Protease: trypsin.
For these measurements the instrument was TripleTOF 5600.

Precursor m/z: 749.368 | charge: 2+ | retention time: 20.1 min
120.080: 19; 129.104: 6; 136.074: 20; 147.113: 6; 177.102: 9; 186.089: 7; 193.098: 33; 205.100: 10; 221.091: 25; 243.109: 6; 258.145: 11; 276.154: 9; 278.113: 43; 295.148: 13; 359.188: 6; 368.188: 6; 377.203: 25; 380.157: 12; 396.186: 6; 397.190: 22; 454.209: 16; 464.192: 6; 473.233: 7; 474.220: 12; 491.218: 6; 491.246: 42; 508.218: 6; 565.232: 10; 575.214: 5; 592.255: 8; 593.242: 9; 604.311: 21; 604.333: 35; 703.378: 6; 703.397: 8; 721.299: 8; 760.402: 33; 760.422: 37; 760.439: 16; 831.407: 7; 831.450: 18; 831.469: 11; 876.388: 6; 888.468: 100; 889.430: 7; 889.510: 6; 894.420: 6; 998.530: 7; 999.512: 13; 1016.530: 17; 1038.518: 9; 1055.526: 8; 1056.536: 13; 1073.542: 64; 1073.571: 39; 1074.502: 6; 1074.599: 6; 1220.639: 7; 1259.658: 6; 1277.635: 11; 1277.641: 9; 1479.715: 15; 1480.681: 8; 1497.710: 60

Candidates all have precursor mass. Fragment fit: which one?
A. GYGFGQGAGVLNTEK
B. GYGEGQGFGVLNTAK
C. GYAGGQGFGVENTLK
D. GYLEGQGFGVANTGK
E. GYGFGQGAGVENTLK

A - GYGFGQGAGVLNTEK. Count of matched b and y ions: 16 for A, 5 for B, 7 for C, 3 for D and 13 for E.

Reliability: high
Identified fragments: 120.080 immonium F; 129.104 y1-H2O; 136.074 immonium Y; 147.113 y1; 193.098 a2; 221.091 b2; 243.109 int GQG; 258.145 y2-H2O; 276.154 y2; 278.113 b3; 359.188 y3-H2O; 377.203 y3; 464.192 b5-H2O; 473.233 y4-H2O; 474.220 y4-NH3; 491.246 y4; 592.255 b6-H2O; 593.242 b6-NH3; 604.333 y5; 703.397 y6; 721.299 b8-NH3; 760.422 y7; 831.450 y8; 876.388 b10-H2O; 888.468 y9; 894.420 b10; 998.530 y10-H2O; 999.512 y10-NH3; 1016.530 y10; 1056.536 y11-NH3; 1073.571 y11; 1220.639 y12; 1259.658 y13-H2O; 1277.641 y13